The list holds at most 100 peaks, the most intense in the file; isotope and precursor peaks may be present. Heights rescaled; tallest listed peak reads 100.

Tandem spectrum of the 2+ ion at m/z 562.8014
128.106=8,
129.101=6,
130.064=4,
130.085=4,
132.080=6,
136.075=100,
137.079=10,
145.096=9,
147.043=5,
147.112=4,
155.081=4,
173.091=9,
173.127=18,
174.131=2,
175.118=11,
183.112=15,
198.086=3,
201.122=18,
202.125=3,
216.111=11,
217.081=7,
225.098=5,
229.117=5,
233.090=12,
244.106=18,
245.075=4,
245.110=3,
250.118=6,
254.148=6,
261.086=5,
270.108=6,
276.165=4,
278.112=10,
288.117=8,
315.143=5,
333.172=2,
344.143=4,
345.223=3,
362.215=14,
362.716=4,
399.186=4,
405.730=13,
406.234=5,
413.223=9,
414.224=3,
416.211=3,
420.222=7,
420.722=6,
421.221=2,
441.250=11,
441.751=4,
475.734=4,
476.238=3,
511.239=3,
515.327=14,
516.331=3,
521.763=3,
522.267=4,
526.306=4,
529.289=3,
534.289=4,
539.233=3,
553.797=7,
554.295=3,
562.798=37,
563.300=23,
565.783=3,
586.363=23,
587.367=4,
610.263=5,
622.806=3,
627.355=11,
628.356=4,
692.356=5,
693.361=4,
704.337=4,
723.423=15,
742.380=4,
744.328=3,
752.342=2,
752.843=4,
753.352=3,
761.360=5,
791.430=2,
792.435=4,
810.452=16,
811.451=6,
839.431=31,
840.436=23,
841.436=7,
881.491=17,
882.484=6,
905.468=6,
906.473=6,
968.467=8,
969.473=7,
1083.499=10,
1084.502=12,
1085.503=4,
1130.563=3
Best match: GWASHAGIAVR
Confidence: high, 99%
PTMs: none
Monoisotopic mass: 1123.5887 Da
Precursor mass error: -0.4 ppm
Share of listed intensity explained: 34%
Backbone bonds with an ion: 8 of 10
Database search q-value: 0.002
Taxon: Caenorhabditis elegans
Measured neutral mass: 1123.588 Da
Order not fixed by the main ion series: G7-I8, A9-V10
Interpreted peaks: 175.12 is y1, 216.11 is a2, 244.11 is b2, 245.11 is b2 13C, 315.14 is b3, 345.22 is y3, 362.22 is y7^2, 362.72 is y7^2 13C, 405.73 is y8^2, 406.23 is y8^2 13C, 441.25 is y9^2, 441.75 is y9^2 13C, 511.24 is a5, 515.33 is y5, 516.33 is y5 13C, 534.29 is y10^2, 539.23 is b5, 553.80 is parent-H2O^2, 554.30 is parent-H2O^2 13C, 562.80 is parent^2, 563.30 is parent^2 13C, 586.36 is y6, 587.37 is y6 13C, 610.26 is b6, 723.42 is y7, 792.44 is y8-H2O, 810.45 is y8, 811.45 is y8 13C, 881.49 is y9

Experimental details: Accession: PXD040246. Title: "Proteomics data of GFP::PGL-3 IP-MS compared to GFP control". The sample is from Caenorhabditis elegans. Peptides were generated by digestion with trypsin. Precursors were fragmented using HCD; instrument: Orbitrap Exploris 480.